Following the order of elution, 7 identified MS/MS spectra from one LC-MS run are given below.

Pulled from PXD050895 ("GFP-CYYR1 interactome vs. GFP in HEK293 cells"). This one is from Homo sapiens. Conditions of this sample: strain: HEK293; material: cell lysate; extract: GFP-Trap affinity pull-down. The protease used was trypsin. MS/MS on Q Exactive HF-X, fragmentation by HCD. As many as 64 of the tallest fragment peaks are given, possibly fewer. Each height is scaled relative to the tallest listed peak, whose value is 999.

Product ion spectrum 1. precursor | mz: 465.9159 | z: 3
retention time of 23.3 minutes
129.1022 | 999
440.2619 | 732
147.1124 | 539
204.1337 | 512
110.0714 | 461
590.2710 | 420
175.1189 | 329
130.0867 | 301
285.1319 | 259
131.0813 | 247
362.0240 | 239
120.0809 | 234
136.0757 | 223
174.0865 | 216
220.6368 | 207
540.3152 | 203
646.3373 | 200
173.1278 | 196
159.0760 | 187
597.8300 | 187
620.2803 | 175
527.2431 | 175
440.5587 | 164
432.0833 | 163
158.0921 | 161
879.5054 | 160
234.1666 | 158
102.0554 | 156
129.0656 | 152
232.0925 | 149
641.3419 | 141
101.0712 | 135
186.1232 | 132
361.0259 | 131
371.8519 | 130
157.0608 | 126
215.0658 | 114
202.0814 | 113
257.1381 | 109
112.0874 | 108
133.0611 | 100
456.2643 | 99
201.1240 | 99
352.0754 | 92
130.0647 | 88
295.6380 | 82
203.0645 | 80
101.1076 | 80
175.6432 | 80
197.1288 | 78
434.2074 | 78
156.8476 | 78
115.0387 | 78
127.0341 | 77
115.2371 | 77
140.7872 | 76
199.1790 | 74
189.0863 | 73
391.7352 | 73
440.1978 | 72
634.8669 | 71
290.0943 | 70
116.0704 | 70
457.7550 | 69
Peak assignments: imm. K (101.1076); imm. H (110.0714); imm. R-NH3 (112.0874); y1-H2O (129.1022); y1-NH3 (130.0867); y1 (147.1124); a2 (174.0865); y2-NH3 (201.1240); b2 (202.0814); int. SDS (290.0943); y7++ (391.7352); y8++ (440.2619); y10++ (540.3152); y11++ (597.8300); y12++ (641.3419); y8 (879.5054)
Proposed sequence: NSDSLPHRLSAAK (confidence 99%)
Chemical formula: C58H98N20O20
Calculated mass: 1394.7266 Da
Mass error: -0.5 ppm
Matched intensity: 38%
Cleavages seen: 6 of 12
Order not shown by the fragments: S4-L5, H7-A12

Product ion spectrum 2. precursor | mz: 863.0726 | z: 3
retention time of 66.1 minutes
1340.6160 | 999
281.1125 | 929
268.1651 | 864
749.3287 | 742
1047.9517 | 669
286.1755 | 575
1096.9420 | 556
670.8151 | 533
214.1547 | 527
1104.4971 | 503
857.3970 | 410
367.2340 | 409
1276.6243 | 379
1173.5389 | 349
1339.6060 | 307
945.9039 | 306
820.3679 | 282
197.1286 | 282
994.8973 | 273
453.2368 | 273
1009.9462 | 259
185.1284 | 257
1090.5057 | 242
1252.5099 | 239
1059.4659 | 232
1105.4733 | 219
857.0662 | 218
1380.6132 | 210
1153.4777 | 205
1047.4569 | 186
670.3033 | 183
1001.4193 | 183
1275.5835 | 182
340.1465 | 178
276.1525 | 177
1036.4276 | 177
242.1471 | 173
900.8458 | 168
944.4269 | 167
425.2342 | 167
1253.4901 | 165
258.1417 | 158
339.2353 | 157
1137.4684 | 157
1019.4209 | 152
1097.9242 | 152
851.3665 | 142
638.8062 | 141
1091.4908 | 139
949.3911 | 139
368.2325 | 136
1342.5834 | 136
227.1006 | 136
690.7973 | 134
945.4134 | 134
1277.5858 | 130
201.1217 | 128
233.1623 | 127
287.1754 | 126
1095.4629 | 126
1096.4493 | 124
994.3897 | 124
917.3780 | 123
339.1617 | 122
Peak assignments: a2 (214.1547); b2 (242.1471); y2-H2O (258.1417); y2 (276.1525); b3-H2O (339.1617); b3-NH3 (340.1465); b4-NH3 (453.2368); y13++ (690.7973); y7 (749.3287); y8 (820.3679); parent-H2O+++ (857.0662); parent-NH3+++ (857.3970); b8-NH3 (944.4269); y9 (949.3911); y18-NH3++ (1001.4193); y18++ (1009.9462); y10-NH3 (1019.4209); y10 (1036.4276); y19++ (1059.4659); b9-H2O (1090.5057); b9-NH3 (1091.4908); y11 (1137.4684); y21++ (1173.5389); y12 (1252.5099); y13 (1380.6132)
Proposed sequence: QIDLVDNYFVKDTSEAPSSSDEK (confidence 90%)
Chemical formula: C111H171N27O44
Calculated mass: 2586.1973 Da
Mass error: -0.5 ppm
Matched intensity: 35%
Cleavages seen: 11 of 22
Order not shown by the fragments: Q1-I2, D3-L4, D6-V10, P17-D21, E22-K23

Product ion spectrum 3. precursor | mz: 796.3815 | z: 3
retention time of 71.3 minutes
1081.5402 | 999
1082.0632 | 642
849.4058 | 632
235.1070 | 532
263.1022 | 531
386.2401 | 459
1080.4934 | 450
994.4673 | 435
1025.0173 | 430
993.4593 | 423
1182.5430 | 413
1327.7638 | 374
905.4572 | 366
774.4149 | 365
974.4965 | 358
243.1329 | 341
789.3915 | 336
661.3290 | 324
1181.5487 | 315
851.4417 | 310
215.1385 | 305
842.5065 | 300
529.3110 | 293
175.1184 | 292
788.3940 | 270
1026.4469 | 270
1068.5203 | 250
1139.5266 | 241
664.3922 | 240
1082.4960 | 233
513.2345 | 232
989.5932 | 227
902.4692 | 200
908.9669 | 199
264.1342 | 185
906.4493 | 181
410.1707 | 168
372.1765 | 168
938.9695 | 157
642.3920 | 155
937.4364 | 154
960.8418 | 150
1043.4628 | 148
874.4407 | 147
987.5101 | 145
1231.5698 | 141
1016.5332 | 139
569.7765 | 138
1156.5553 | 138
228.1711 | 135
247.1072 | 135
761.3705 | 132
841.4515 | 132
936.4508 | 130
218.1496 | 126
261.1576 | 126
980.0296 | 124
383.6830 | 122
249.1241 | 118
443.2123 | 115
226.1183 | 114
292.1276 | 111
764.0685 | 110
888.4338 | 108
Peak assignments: y2 (218.1496); a2 (264.1342); b2 (292.1276); b8-H2O++ (383.6830); y4 (386.2401); b11-H2O++ (513.2345); b12-H2O++ (569.7765); y6 (661.3290); y7 (774.4149); y8-NH3 (888.4338); y8 (905.4572); b17++ (937.4364); b11-NH3 (1026.4469); b11 (1043.4628); y9 (1068.5203); b12-NH3 (1139.5266); b12 (1156.5553); y10 (1231.5698)
Proposed sequence: QYVGAAHGMAGIYYMLM(ox)QPAAK (confidence 90%)
Chemical formula: C107H163N27O29S3
Calculated mass: 2386.1272 Da
Mass error: -1.9 ppm
Matched intensity: 23%
Cleavages seen: 10 of 21
Order not shown by the fragments: Q1-Y2, V3-G11, P19-A20, A21-K22

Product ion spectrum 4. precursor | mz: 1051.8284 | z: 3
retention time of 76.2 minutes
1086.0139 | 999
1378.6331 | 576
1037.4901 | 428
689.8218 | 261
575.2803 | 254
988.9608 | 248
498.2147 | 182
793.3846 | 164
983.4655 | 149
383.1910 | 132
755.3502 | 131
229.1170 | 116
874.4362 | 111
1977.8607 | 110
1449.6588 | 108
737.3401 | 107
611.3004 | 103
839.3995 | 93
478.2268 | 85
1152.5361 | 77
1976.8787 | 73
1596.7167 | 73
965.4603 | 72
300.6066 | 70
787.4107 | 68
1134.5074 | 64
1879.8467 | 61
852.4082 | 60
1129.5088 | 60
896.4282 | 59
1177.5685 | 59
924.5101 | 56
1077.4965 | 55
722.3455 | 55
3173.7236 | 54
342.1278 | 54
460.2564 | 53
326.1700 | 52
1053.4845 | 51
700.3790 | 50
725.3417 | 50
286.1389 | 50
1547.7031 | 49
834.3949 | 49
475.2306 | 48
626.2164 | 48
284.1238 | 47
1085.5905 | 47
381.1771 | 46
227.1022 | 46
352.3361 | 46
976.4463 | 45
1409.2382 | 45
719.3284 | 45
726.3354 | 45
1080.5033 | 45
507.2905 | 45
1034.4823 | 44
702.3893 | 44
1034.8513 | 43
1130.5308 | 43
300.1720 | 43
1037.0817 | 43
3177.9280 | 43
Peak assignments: int. EP (227.1022); b2 (229.1170); int. PAD (284.1238); int. VGE (286.1389); b3 (326.1700); int. PED (342.1278); int. PPAD (381.1771); int. EPVG (383.1910); int. PPPPA (460.2564); int. PPPAD (478.2268); int. PVGED (498.2147); int. PPPPAD (575.2803); b6 (611.3004); y11++ (689.8218); y5 (700.3790); y12++ (725.3417); b7 (726.3354); y6 (787.4107); b8 (839.3995); y7 (874.4362); b9 (896.4282); b10-H2O (965.4603); b10 (983.4655); y17++ (988.9608); y18++ (1037.4901); y19-NH3++ (1077.4965); b11 (1080.5033); y19++ (1086.0139); y20++ (1129.5088); y9-H2O (1134.5074); y9 (1152.5361); b12 (1177.5685); y11 (1378.6331); y12 (1449.6588); y13 (1596.7167); y16 (1879.8467); y17 (1976.8787)
Proposed sequence: VEPVGEDLGSPPPPADFAPEDYSSFQHIR (confidence 99%)
Chemical formula: C142H205N35O47
Calculated mass: 3152.4727 Da
Mass error: -3.0 ppm
Matched intensity: 76%
Cleavages seen: 17 of 28
Order not shown by the fragments: V1-E2, V4-E6, P14-D16, P19-E20, D21-Y22, F25-R29

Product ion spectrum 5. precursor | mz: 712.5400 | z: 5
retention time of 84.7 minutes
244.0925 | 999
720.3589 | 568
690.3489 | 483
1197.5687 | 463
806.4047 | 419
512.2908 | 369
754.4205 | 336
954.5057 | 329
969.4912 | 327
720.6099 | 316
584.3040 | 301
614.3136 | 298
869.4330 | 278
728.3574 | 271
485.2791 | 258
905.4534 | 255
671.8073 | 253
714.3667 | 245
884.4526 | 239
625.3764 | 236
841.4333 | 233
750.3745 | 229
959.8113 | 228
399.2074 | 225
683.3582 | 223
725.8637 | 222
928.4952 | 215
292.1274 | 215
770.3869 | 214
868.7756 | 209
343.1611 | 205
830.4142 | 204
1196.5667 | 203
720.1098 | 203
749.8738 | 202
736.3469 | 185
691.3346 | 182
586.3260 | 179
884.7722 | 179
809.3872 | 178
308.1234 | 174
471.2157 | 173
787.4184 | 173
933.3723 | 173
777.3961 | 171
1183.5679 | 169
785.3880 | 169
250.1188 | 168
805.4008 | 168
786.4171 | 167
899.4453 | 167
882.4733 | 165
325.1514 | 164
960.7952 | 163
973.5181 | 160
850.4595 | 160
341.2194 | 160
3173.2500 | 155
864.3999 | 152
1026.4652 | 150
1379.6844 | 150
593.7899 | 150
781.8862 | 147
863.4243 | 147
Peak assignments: b3 (308.1234); y3 (399.2074); y4 (512.2908); y5 (625.3764); y12++ (690.3489); y13++ (725.8637); y6 (754.4205); y7 (882.4733); y22+++ (884.4526); y24+++ (959.8113); y10 (1183.5679); y12 (1379.6844)
Proposed sequence: SGYQDMPEYENFRHLLQAPVDDAQEILHSR (confidence 90%)
Chemical formula: C155H232N44O51S
Calculated mass: 3557.6634 Da
Mass error: +0.1 ppm
Matched intensity: 20%
Cleavages seen: 11 of 29
Order not shown by the fragments: S1-Y3, Q4-M6, P7-E8, Y9-Q17, P19-V20, D21-A23, H28-R30

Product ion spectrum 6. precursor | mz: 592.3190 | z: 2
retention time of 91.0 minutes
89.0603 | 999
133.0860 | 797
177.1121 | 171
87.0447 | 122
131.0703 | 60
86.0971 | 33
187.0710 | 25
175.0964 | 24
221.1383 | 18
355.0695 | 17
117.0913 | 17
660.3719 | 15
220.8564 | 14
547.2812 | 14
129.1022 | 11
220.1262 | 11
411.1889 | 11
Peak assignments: imm. L/I (86.0971); b4 (411.1889); y5 (547.2812); y6 (660.3719)
Proposed sequence: (pyro)-QLGELLTDGVR (confidence 90%)
Chemical formula: C51H86N14O18
Calculated mass: 1182.6245 Da
Mass error: -0.8 ppm
Matched intensity: 3%
Cleavages seen: 3 of 10
Order not shown by the fragments: Q1-E4, T7-R11

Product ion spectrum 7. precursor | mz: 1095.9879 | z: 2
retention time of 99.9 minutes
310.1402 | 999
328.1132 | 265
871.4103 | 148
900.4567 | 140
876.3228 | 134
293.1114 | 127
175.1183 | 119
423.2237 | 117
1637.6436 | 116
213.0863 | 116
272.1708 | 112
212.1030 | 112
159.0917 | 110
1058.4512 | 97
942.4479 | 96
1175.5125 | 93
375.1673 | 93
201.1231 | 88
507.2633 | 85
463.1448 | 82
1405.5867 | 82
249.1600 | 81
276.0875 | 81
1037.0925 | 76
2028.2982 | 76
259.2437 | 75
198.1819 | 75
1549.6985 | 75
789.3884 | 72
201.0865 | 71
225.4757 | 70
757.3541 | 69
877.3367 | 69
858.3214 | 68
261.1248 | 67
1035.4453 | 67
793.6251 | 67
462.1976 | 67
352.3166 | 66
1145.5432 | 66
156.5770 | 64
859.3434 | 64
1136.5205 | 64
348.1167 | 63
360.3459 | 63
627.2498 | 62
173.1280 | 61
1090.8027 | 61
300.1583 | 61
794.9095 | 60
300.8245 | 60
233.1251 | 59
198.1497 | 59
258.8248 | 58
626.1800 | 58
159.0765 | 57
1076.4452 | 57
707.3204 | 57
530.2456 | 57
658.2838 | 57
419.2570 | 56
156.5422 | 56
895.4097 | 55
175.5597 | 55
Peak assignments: y2-NH3 (293.1114); y2 (310.1402); int. PDD (328.1132); int. PNY (375.1673); y3 (423.2237); int. PNYS (462.1976); b8-H2O (858.3214); b8 (876.3228); b10-H2O (1058.4512); b10 (1076.4452); b11 (1175.5125); b13 (1405.5867); b15-H2O (1637.6436)
Proposed sequence: SSPDDPNYSLVDDYSLLYQ (confidence 90%)
Chemical formula: C97H139N21O37
Calculated mass: 2189.9641 Da
Mass error: -1.3 ppm
Matched intensity: 38%
Cleavages seen: 6 of 18
Order not shown by the fragments: S1-Y8, S9-L10, Y14-L16, Y18-Q19